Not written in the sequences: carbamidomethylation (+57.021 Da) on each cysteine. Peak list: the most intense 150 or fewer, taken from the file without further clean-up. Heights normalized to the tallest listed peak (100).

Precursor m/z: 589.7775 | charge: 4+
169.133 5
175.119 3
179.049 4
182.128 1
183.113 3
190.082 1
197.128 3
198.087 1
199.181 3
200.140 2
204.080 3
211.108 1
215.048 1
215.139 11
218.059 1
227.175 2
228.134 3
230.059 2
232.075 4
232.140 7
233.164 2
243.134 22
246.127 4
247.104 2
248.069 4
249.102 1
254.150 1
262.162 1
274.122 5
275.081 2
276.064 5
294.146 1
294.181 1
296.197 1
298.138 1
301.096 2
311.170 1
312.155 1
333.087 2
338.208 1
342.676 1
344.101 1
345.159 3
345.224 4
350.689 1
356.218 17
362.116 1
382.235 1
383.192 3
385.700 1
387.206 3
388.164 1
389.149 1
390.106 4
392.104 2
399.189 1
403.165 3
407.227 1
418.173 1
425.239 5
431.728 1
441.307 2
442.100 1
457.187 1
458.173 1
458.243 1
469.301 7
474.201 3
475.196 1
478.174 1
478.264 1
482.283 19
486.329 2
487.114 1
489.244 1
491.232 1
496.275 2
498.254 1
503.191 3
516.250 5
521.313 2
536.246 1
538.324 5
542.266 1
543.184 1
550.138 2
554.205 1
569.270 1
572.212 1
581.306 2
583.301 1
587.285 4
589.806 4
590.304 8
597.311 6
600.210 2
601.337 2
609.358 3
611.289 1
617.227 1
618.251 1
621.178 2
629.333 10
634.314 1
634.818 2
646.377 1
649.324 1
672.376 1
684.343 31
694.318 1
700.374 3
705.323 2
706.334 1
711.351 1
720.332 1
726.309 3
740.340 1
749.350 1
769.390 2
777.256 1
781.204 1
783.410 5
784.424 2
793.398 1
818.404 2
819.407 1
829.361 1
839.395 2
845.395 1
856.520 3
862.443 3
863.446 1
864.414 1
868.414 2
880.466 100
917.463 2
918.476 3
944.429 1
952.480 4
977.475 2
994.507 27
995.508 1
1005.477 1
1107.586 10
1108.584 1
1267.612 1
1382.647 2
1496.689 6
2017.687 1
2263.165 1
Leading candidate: IELLCACGGN[Deamidated]CLNPVSDHIGR
Assignment confidence: firm
Alternatives: none close
Modified residues: deamidation on N10 | Chemical formula: C96H158N30O33S3 | Calculated monoisotopic mass: 2355.0770 Da | Precursor error: +1.7 ppm | Bonds covered: 19 of 20 | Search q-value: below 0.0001 | From protein: Uncharacterized protein (SMACR_07978, A0A8S8ZTL5) | Precursor neutral mass: 2355.081 Da | Stretches of unproven order: I1-E2
Fragment annotation:
y8 880.47
y6 684.34
y9 994.51
b2 243.13
y4 482.28
b3 356.22
a2 215.14
b5 629.33
y10 1107.59
y2 232.14
b4 469.30
y14 1496.69
y5 597.31
int(N[Deamidated]C) 276.06
int(LC) 274.12
int(PV-CO) 169.13
int(ELLC) 516.25
y7 783.41
int(CA) 232.08
int(N[Deamidated]C-CO) 248.07
y3 345.22
int(LC-CO) 246.13
int(CGGN[Deamidated]) 390.11
int(PV) 197.13
int(LN) 228.13
int(LCA) 345.16
int(N[Deamidated]CLN) 503.19
b6 700.37
int(LL-CO) 199.18
int(CA-CO) 204.08
int(LLC) 387.21
y1 175.12
int(GN[Deamidated]C) 333.09
y12 1382.65
int(CAC) 392.10
y9-NH3 977.48
int(LN-CO) 200.14
int(LL) 227.18
a5 601.34
int(CGG) 275.08
a4 441.31
y19+++ 705.32
int(CLN) 388.16
y11++ 634.31
int(CG) 218.06
int(PVSDH) 536.25
y6++ 342.68
int(LLCA) 458.24
y11 1267.61
int(NPV) 311.17
y8-H2O++ 431.73
b3-H2O 338.21
y9-NH3++ 489.24
y9 13C 995.51
a6 672.38
int(N[Deamidated]CL) 389.15
y13++ 720.33
y10 13C 1108.58
y14-NH3++ 740.34
int(PVSD) 399.19

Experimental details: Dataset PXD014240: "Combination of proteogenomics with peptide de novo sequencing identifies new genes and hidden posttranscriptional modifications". Sample origin: Sordaria macrospora. Conditions of this sample: strain: R19027 (wild type); genotype: wild type; genome: PRJNA391581; material: mycelium; time: 7 days; medium: BMM liquid medium; method: trypsin digestion, pH 8. The digest was prepared with trypsin.